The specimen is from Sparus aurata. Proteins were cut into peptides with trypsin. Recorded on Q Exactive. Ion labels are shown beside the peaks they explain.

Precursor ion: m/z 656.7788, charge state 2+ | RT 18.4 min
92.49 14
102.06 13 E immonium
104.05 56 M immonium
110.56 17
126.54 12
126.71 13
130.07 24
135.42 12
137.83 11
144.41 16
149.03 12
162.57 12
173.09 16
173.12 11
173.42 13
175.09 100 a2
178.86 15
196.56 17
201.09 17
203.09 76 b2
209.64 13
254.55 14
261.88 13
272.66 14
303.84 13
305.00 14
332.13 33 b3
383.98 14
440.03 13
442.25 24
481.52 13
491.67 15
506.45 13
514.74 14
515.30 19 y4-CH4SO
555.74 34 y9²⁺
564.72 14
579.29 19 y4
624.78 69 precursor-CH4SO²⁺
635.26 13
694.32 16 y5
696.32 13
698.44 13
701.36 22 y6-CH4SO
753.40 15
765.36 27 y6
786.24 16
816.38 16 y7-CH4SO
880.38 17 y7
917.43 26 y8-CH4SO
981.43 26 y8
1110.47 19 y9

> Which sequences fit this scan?
MAETDADRM[Oxidation]EK - 99%